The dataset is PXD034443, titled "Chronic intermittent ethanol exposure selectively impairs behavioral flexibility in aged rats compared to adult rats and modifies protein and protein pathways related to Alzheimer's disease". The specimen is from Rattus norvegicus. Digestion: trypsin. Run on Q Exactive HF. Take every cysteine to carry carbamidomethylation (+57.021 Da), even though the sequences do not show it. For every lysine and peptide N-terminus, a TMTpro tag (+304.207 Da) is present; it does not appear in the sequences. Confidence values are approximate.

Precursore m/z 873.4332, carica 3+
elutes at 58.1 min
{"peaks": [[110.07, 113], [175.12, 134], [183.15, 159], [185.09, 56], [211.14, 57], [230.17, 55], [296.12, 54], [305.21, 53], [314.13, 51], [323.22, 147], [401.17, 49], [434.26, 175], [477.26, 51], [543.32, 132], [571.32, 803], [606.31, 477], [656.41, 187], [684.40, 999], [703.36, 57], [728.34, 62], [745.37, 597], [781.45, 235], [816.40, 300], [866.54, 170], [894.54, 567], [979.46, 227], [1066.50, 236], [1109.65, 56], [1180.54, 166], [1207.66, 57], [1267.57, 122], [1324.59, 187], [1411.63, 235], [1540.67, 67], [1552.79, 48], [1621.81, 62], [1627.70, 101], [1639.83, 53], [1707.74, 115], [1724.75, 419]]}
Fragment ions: 175.12 y1; 745.37 y6; 816.40 y7; 979.46 y8; 1066.50 y9; 1180.54 y10; 1267.57 y11; 1324.59 y12; 1411.63 y13; 1540.67 y14; 1627.70 y15; 1724.75 y16; 434.26 b1; 571.32 b2; 684.40 b3; 781.45 b4; 894.54 b5; 1207.66 b8; 1552.79 b12; 1639.83 b13; 728.34 y6-NH3; 1707.74 y16-NH3; 1621.81 b13-H2O; 543.32 a2; 656.41 a3; 866.54 a5; 183.15 internal-LP-CO; 185.09 internal-PS; 211.14 internal-LP; 296.12 internal-PSE-H2O; 314.13 internal-PSE; 401.17 internal-PSES; 110.07 imm. H; 305.21 intact tag
Proposed peptide: EHLPLPSESGSNSYAPACLER (prob. 99%)
PTMs: only the fixed ones; Calculated mass: 2617.2767 Da; Precursor mass error: +0.4 ppm; Share of listed intensity explained: 89%; Backbone bonds with an ion: 16 of 20; From protein: 5-hydroxytryptamine receptor 1A (Htr1a, P19327); Position in protein: 303-323; Neutral mass: 2617.278 Da